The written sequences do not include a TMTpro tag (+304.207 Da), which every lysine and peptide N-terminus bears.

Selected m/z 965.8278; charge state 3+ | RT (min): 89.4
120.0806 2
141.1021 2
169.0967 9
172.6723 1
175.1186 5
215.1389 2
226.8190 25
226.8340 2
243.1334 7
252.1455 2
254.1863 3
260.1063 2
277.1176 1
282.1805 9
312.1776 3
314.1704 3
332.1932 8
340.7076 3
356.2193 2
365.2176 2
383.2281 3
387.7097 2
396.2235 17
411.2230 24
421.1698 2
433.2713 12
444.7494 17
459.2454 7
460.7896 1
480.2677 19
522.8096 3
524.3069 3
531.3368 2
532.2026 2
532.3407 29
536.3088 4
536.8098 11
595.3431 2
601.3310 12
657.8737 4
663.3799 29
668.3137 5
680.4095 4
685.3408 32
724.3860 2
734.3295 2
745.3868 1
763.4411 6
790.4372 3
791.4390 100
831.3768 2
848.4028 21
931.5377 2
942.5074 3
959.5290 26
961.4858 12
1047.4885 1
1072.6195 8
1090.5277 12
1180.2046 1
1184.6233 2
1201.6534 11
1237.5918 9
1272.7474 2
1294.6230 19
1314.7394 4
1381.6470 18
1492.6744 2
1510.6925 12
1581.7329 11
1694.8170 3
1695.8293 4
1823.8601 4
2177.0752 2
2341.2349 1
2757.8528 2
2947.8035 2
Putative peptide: QVMQPAIELAESGFEIYPEFHR
Estimated probability: 99%
Calculated monoisotopic mass: 2894.4598 Da
Precursor error: +0.6 ppm
Explained intensity: 74%
Bonds covered: 19 of 21
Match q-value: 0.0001
Protein match: Glutathione hydrolase proenzyme (ggt, Q6MHR2)
Species: Bdellovibrio bacteriovorus
Precursor neutral mass: 2894.462 Da
Residues the ladder does not order: P5-A6, P18-E19
What each peak is: 175.1186 = y(1), 312.1776 = y(2), 459.2454 = y(3), 685.3408 = y(5), 848.4028 = y(6), 961.4858 = y(7), 1090.5277 = y(8), 1237.5918 = y(9), 1294.6230 = y(10), 1381.6470 = y(11), 1510.6925 = y(12), 1581.7329 = y(13), 1694.8170 = y(14), 1823.8601 = y(15), 433.2713 = b(1), 532.3407 = b(2), 663.3799 = b(3), 791.4390 = b(4), 959.5290 = b(6), 1072.6195 = b(7), 1201.6534 = b(8), 1314.7394 = b(9), 668.3137 = y(5)-NH3, 831.3768 = y(6)-NH3, 1492.6744 = y(12)-H2O, 942.5074 = b(6)-NH3, 1184.6233 = b(8)-NH3, 763.4411 = a(4), 931.5377 = a(6), 141.1021 = internal PA-CO, 169.0967 = internal PA, 215.1389 = internal IE-CO, 243.1334 = internal IE, 260.1063 = internal MQ, 277.1176 = internal FE, 282.1805 = internal PAI, 314.1704 = internal AIE, 356.2193 = internal IEL, 411.2230 = internal PAIE, 421.1698 = internal ESGF, 524.3069 = internal PAIEL, 595.3431 = internal PAIELA, 120.0806 = immonium F, 1695.8293 = y(14) isotope

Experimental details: organism=Bdellovibrio bacteriovorus HD100. Conditions of this sample: strain: HD100 and K-12 MG1655; material: cell pellet; genotype: wild type; medium: Ca/HEPES buffer. The peptides result from digestion with trypsin. Measured on Orbitrap Fusion Lumos.